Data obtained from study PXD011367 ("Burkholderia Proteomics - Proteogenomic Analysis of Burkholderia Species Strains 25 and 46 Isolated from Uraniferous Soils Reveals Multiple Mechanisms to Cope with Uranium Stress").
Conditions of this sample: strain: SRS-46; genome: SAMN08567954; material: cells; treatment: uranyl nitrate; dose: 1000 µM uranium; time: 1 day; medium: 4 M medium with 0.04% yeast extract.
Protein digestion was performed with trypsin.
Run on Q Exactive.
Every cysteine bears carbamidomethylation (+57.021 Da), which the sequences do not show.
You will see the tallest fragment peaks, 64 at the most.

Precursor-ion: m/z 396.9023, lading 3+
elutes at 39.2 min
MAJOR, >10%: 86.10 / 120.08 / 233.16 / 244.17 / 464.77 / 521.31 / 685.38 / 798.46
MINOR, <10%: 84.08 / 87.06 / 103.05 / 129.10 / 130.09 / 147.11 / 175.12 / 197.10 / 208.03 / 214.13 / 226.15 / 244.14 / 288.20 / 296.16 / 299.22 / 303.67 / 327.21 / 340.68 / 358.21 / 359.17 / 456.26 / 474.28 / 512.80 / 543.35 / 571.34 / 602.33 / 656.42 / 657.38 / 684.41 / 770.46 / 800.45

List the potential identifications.
FLGRLPFNPK
Estimated confidence: 0.99

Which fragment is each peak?
y1 +K = 147.11; y2 +P = 244.17; y3 +N = 358.21; y5 +PF = 602.33; y8^2 +GRL = 464.77; y9^2 +L = 521.31; b4 = 474.28; b6 +LP = 684.41; y1-H2O = 129.10; y1-NH3 = 130.09; y2-H2O = 226.15; y8-NH3^2 = 456.26; y9-NH3^2 = 512.80; a2 = 233.16; a6 = 656.42; GR internal = 214.13; LGR internal = 327.21; PFN internal = 359.17; imm(K-NH3) = 84.08; imm(L/I) = 86.10; imm(N) = 87.06; imm(F) = 120.08